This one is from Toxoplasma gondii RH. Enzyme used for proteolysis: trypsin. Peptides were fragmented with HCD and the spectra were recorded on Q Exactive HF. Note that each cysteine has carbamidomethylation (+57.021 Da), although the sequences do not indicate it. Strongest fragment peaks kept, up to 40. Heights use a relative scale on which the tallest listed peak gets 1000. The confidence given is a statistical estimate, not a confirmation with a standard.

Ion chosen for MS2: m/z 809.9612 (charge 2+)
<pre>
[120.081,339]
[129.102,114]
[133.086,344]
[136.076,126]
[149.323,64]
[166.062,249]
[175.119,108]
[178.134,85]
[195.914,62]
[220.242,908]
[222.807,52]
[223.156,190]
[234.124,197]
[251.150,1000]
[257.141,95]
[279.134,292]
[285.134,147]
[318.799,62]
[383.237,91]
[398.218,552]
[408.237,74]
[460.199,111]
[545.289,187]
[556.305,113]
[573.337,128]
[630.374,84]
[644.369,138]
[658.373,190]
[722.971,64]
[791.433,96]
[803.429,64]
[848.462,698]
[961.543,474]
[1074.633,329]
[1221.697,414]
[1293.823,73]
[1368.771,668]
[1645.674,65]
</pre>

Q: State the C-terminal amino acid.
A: R, that is, arginine.

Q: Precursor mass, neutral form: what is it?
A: 1617.908 Da, obtained as 2 × (m/z − 1.00728).

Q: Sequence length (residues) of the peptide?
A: Peptide length = 14 residues.

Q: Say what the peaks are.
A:
251.150: b2
848.462: y8
1368.771: y12
398.218: b3
961.543: y9
1221.697: y11
120.081: imm F
1074.633: y10
658.373: b5
223.156: a2
545.289: b4
285.134: int. HF
644.369: y6
573.337: y5
556.305: y5-NH3
175.119: y1
791.433: y7
257.141: int. HF-CO
630.374: a5

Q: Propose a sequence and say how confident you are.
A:
#1 LHFFLIGFAPLTSR 0.99

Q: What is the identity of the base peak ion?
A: It is b2 at m/z 251.150: the first 2 residues (LH), charge 1+.

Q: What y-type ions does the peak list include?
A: y1, y5, y6, y7, y8, y9, y10, y11 and y12.

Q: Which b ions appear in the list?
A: b2, b3, b4 and b5.